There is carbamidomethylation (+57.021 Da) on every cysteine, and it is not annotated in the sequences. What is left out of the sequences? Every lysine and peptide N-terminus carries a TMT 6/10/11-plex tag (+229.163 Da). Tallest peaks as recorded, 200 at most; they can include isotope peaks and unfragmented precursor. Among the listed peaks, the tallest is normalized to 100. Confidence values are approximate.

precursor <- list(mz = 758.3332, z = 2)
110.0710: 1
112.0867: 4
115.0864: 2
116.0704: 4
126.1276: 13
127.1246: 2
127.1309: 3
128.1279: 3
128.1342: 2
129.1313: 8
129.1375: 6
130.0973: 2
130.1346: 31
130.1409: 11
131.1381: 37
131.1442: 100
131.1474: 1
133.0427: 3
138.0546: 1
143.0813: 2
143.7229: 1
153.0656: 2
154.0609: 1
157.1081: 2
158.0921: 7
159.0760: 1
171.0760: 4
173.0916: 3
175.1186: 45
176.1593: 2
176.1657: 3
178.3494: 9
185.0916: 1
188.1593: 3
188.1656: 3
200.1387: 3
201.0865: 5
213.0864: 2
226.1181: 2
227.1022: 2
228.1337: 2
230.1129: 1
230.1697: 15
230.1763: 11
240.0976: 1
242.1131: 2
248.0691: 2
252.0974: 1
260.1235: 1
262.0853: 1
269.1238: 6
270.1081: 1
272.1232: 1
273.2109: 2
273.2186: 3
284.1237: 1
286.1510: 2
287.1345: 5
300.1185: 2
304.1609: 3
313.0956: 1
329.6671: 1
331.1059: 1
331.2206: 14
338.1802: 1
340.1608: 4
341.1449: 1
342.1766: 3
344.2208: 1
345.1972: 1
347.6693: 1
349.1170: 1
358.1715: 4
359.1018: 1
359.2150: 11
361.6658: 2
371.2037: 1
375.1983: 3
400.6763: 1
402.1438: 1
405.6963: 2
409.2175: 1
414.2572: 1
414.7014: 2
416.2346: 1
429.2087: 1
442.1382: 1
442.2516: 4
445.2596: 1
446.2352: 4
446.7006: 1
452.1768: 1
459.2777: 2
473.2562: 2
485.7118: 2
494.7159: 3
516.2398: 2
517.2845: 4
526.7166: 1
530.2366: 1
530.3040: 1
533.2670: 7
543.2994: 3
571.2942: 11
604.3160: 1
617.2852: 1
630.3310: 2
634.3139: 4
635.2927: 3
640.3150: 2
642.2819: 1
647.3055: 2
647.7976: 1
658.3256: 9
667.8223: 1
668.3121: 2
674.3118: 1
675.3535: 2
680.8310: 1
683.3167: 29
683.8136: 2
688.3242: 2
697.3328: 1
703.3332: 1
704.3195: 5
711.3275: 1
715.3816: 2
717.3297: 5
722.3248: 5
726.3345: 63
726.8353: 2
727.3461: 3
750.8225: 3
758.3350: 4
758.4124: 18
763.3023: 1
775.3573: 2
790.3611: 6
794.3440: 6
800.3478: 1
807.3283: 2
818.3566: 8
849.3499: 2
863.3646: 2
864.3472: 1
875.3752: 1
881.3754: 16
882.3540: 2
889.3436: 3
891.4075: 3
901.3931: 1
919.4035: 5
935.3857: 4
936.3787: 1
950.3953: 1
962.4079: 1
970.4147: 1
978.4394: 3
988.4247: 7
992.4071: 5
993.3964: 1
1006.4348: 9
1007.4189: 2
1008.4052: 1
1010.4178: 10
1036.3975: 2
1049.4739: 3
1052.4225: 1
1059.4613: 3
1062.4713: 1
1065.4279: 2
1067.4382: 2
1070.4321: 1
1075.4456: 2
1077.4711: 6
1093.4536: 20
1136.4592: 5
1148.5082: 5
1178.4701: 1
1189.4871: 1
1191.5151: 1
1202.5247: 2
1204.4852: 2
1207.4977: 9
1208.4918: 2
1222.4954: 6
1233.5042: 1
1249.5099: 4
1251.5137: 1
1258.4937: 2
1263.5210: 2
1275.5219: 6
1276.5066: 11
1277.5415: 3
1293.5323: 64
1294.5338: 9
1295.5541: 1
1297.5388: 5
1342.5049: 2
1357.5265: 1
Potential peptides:
1. EM(ox)ESCTSAAER: confident
Modifications: oxidation on M2
Elemental formula: C55[13C]4H99N16[15N]O25S2
Calculated monoisotopic mass: 1514.6544 Da
Cleavages seen: 10 of 10
From protein: Proline dehydrogenase 1, mitochondrial (PRODH, O43272)
Neutral mass: 1514.652 Da
Peak annotations:
112.0867,Imm-R-NH3
126.1276,tag reporter
127.1246,tag reporter
127.1309,tag reporter
128.1279,tag reporter
128.1342,tag reporter
129.1313,tag reporter
129.1375,tag reporter
130.1346,tag reporter
130.1409,tag reporter
131.1381,tag reporter
131.1442,tag reporter
131.1474,tag reporter
133.0427,Imm-C(cam)
157.1081,y(1)-H2O
158.0921,y(1)-NH3
175.1186,y(1)
230.1129,internal SAA
230.1697,whole tag
242.1131,internal TSA-H2O
260.1235,internal TSA
272.1232,internal AAE
286.1510,y(2)-H2O
287.1345,y(2)-NH3
304.1609,y(2)
331.1059,internal SCT-H2O
331.2206,a(1)
349.1170,internal SCT
358.1715,y(3)-NH3
359.2150,b(1)
375.1983,y(3)
429.2087,y(4)-NH3
442.2516,b(2)-CH4SO
446.2352,y(4)
516.2398,y(5)-NH3
533.2670,y(5)
571.2942,b(3)-CH4SO
617.2852,b(3)-H2O
634.3139,y(6)
635.2927,b(3)
658.3256,b(4)-CH4SO
722.3248,b(4)
726.3345,precursor-CH4SO(2+)
726.8353,precursor-CH4SO(2+)+i
758.3350,precursor(2+)
794.3440,y(7)
818.3566,b(5)-CH4SO
863.3646,y(8)-H2O
864.3472,b(5)-H2O
881.3754,y(8)
882.3540,b(5)
919.4035,b(6)-CH4SO
992.4071,y(9)-H2O
993.3964,y(9)-NH3
1006.4348,b(7)-CH4SO
1010.4178,y(9)
1052.4225,b(7)-H2O
1070.4321,b(7)
1077.4711,b(8)-CH4SO
1093.4536,y(10)-CH4SO
1148.5082,b(9)-CH4SO
1277.5415,b(10)-CH4SO

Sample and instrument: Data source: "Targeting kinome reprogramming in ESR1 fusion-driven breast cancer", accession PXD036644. The study's record names Homo sapiens and Mus musculus. Recorded for this sample: material: patient-derived xenograft tumor; clinical group: ER-positive breast cancer; fraction: 04. The proteins had been digested by trypsin. The instrument was LTQ Orbitrap, and the fragmentation method was HCD.